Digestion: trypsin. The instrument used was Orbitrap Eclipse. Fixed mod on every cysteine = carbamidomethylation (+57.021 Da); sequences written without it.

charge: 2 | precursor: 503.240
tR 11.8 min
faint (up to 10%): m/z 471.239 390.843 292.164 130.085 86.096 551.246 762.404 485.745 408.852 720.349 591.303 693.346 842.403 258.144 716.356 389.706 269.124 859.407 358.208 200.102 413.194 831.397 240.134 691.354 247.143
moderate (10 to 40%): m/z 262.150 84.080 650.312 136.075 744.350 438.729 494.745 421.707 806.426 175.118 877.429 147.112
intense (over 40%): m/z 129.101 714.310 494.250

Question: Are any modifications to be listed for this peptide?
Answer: Yes, modified as follows: oxidation on M5.

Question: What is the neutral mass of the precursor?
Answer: Neutral mass = 2 × (m/z − 1.00728) = 1004.465 Da.

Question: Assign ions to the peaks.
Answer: 147.112 y1 +K; 551.246 y4 +EM[+15.9949]Q; 714.310 y5 +Y; 842.403 y6 +K; 421.707 y6++; 292.164 b2 +YK; 129.101 y1-H2O; 130.085 y1-NH3; 258.144 y2-NH3; 358.208 y3-CH4SO; 650.312 y5-CH4SO; 389.706 y6-CH4SO++; 413.194 y6-NH3++; 471.239 precursor-CH4SO++; 84.080 K-NH3 immonium; 136.075 Y immonium

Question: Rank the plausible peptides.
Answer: YKYEM[+15.9949]QK [confident]